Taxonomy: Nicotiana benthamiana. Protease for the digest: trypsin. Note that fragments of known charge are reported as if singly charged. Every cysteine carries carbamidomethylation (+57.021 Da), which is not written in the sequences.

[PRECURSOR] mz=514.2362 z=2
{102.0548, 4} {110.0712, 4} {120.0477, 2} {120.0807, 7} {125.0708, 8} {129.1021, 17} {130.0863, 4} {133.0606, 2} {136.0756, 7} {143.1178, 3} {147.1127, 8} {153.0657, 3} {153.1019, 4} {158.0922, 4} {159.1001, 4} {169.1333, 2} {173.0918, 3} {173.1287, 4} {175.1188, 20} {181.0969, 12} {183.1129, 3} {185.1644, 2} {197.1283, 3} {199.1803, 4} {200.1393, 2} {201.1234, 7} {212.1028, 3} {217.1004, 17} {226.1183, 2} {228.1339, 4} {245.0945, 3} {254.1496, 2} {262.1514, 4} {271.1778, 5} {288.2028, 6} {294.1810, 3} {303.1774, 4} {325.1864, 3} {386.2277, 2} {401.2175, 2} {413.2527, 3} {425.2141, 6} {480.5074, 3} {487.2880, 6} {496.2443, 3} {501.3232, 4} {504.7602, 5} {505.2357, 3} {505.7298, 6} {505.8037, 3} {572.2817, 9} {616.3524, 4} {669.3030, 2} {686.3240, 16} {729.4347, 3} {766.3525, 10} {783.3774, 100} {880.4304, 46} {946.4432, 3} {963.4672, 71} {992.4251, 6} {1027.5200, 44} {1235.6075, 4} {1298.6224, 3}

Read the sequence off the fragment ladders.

The precursor at m/z 514.2362, charge 2+, has a neutral mass of 1026.458 Da.

Starting from water plus a proton (19.018), the y series reads from the C-terminus:
y1 175.1188: +156.1010 = R
y2 262.1514: +87.0326 = S
y3 425.2141: +163.0627 = Y
y4 572.2817: +147.0676 = F
y5 686.3240: +114.0423 = N
y6 783.3774: +97.0534 = P
y7 880.4304: +97.0530 = P
Gap from the last y ion to MH+: 147.03 = M(+15.99)

The assignment is M[+15.9949]PPNFYSR, and calculation gives its mass as 1026.459 Da.

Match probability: 99%
Annotation: 120.0477 (a1), 120.0807 (F immonium), 136.0756 (Y immonium), 158.0922 (y1-NH3), 175.1188 (y1), 181.0969 (b2-CH4SO), 212.1028 (PN internal), 217.1004 (a2), 245.0945 (b2), 262.1514 (y2), 425.2141 (y3), 505.2357 (p-H2O(2+)), 572.2817 (y4), 669.3030 (y5-NH3), 686.3240 (y5), 766.3525 (y6-NH3), 783.3774 (y6), 880.4304 (y7)